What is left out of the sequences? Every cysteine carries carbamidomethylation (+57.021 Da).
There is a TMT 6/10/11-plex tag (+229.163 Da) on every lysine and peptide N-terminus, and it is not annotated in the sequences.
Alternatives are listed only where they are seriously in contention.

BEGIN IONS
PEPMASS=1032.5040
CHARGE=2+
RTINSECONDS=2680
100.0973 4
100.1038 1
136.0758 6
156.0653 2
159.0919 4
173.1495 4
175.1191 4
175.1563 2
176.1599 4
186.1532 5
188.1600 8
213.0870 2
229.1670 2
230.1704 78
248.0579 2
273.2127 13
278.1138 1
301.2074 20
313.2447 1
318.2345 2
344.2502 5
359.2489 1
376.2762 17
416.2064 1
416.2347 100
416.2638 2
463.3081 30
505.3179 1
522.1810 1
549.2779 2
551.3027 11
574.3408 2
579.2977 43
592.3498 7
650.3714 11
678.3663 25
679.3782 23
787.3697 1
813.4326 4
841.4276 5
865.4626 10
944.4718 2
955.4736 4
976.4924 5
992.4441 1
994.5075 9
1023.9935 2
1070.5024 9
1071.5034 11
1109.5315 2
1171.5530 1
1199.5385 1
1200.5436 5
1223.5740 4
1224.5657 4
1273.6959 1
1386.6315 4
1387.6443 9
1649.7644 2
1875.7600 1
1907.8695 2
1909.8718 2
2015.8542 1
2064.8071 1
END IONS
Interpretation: ADYVYNDEWSESK
Posterior probability: 99%
PTMs: only the fixed ones
Bond coverage: 12 of 12
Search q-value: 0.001
Source protein: Isoform 3 of Titin (Ttn, A2ASS6-3)
Taxon: Mus musculus
Measured neutral mass: 2062.993 Da
Labelled peaks:
mz,ion
136.0758,imm. Y
159.0919,imm. W
230.1704,cleaved tag
273.2127,a1
278.1138,internal-YN
301.2074,b1
359.2489,y1-NH3
376.2762,y1
416.2347,b2
463.3081,y2
522.1810,internal-YNDE
551.3027,a3
574.3408,y3-H2O
579.2977,b3
592.3498,y3
650.3714,a4
678.3663,b4
679.3782,y4
813.4326,a5
841.4276,b5
865.4626,y5
955.4736,b6
976.4924,y6-H2O
994.5075,y6
1023.9935,parent-NH3²⁺
1070.5024,b7
1071.5034,b7+i
1109.5315,y7
1171.5530,a8
1199.5385,b8
1223.5740,y8
1386.6315,y9

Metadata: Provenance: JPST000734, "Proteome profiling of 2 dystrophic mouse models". The sample comes from Mus musculus. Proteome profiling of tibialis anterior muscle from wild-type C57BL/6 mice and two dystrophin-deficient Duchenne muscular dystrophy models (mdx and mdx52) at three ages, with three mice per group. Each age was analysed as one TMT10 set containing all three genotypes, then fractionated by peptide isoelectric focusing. Recorded for this sample: strain: C57BL/6 background; material: tibialis anterior muscle; health: mixed: healthy and Duchenne muscular dystrophy models; multiplexed genotypes: wild type, mdx, mdx52 (3 mice each); fraction: IEF fraction 11. Protease used: trypsin. Spectra were recorded on Q Exactive using HCD fragmentation.